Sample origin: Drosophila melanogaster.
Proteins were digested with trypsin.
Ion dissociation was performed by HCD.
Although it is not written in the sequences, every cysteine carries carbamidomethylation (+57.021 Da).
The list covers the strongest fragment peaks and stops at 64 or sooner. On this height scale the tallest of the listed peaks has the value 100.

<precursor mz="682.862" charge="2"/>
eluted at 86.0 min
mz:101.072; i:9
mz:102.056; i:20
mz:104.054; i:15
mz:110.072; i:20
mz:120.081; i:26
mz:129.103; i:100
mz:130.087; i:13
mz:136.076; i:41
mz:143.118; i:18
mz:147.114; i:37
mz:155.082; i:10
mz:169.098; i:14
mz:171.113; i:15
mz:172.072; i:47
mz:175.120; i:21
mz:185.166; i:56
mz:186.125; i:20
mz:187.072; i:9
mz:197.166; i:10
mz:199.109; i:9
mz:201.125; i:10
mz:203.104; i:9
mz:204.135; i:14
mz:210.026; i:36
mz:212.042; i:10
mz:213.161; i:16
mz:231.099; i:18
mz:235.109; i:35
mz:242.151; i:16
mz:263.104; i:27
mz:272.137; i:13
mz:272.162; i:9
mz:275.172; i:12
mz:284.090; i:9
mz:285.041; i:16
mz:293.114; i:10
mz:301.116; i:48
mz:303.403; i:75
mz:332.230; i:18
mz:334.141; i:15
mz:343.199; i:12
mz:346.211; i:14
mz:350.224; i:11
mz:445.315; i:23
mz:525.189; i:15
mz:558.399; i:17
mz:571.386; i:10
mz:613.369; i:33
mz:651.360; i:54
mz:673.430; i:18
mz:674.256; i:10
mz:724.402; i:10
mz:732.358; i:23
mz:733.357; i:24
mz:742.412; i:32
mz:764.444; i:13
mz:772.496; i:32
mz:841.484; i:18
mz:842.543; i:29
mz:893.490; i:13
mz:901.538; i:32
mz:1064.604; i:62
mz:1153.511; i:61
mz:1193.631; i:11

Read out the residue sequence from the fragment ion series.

Precursor neutral mass is 1363.709 Da (m/z 682.862, charge state 2+).

y series from the C-terminal end, starting value H2O + H+ (19.018):
y1 147.114: +128.096 = K
y3 332.230: +185.116 = tentatively G + K, order unknown
y4 445.315: +113.085 = L/I
y5 558.399: +113.084 = L/I
y6 673.430: +115.031 = D
y7 772.496: +99.066 = V
y8 901.538: +129.042 = E
y9 1064.604: +163.066 = Y
What remains between the final y ion and the whole peptide (MH+)? 300.11 = tentatively H + Y, or N + W, order unknown

Stepping through the b ions from the N-terminus, beginning from a proton (1.007):
b2 172.072: +171.065 = tentatively G + N, order unknown
b3 301.116: +129.044 = E

What the steps support is [gap 171.065]EYEVDLL[gap 185.116]K; they leave the rest open. L is written for L/I.

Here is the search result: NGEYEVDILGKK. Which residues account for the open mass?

NG weighs 171.064, for the gap of 171.065.
GK weighs 185.116, for the gap of 185.116.
Its calculated mass is 1363.698 Da, and the precursor gives 1363.709.

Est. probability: 98%
Fragment assignments: y1 = 147.114 | y3 = 332.230 | y4 = 445.315 | y5 = 558.399 | y6 = 673.430 | y7 = 772.496 | y8 = 901.538 | y9 = 1064.604 | b2 = 172.072 | b3 = 301.116 | y1-H2O = 129.103 | y1-NH3 = 130.087 | b3-NH3 = 284.090 | imm. E = 102.056 | imm. Y = 136.076